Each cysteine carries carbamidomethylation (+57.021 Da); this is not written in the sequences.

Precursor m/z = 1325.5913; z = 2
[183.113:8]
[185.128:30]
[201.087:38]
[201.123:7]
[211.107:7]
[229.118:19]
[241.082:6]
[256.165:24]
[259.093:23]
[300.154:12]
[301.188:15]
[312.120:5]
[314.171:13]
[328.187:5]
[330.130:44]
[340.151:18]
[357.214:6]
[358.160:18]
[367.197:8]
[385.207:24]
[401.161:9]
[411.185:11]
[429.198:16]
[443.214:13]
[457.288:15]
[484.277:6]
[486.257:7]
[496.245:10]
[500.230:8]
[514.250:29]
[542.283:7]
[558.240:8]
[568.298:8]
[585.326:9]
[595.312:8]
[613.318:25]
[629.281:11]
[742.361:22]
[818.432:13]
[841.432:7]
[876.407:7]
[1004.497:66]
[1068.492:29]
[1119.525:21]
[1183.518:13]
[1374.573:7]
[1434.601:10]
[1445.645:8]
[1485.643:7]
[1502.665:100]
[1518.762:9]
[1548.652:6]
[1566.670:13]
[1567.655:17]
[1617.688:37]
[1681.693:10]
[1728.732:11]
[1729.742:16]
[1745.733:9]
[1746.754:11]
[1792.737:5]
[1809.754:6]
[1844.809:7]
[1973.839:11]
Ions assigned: 301.188 y3 +PGK, 457.288 y4 +R, 1068.492 y9, 1183.518 y10 +D, 1566.670 y14, 1681.693 y15 +D, 1809.754 y16 +Q, 185.128 b2 +AL, 256.165 b3 +A, 385.207 b4 +E, 514.250 b5 +E, 613.318 b6 +V, 742.361 b7 +E, 841.432 b8 +V, 818.432 y7-64, 1004.497 y9-64, 1119.525 y10-64, 1445.645 y13-64, 1502.665 y14-64, 1548.652 y14-18, 1617.688 y15-64, 1792.737 y16-17, 367.197 b4-18, 496.245 b5-18, 595.312 b6-18, 357.214 a4, 486.257 a5, 585.326 a6, 312.120 int. AEE-18, 314.171 int. LAE, 328.187 int. VEV, 330.130 int. AEE, 340.151 int. EEV-18, 358.160 int. EEV, 429.198 int. AEEV, 443.214 int. LAEE
Possible peptides:
- ALAEEVEVQDGPNDDGEM(ox)FMRPGK | likely, 65%
- ALAEEVEVQDGPNDDGEMFM(ox)RPGK | unlikely, 35%
Same sequence; the site is what is uncertain.

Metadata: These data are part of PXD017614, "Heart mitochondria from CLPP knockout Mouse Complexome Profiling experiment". The biological source of the sample is Mus musculus. Experimental condition: material: heart mitochondria; extract: digitonin, BN-PAGE gel slices. Digestion: trypsin. Instrument: Q Exactive. Peaks come from MaxQuant's processed lists, in which most multiply charged fragments are given as 1+.